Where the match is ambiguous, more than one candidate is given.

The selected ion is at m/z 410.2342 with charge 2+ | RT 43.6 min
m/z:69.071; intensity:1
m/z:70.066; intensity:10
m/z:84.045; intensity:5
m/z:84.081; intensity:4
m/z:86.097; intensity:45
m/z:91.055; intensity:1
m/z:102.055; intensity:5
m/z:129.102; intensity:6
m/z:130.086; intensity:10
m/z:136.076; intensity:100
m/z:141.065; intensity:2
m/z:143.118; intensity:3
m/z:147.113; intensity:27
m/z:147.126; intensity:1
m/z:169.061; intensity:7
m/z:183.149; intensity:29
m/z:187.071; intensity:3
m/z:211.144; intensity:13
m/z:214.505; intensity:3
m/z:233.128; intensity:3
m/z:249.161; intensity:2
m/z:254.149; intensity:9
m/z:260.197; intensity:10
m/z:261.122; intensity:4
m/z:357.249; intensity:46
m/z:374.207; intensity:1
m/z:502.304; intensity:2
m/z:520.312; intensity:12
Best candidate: EGIYPIK [confident, 98%]
Modifications: none; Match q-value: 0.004; Neutral mass: 818.454 Da; Order taken from the database: E1-G2
Fragment matches: 70.066: P immonium, 84.045: E-18 immonium, 84.081: K-17 immonium, 86.097: L/I immonium, 102.055: a1, 129.102: y1-18, 130.086: y1-17, 136.076: Y immonium, 147.113: y1, 169.061: b2-18, 183.149: int PI-28, 187.071: b2, 211.144: int PI, 233.128: int YP-28, 260.197: y2, 261.122: int YP, 357.249: y3, 374.207: int IYP, 502.304: y4-18, 520.312: y4

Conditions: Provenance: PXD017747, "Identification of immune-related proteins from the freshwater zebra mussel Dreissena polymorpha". Species sampled: Dreissena polymorpha. Digest: trypsin. Mass spectrometer: Q Exactive HF.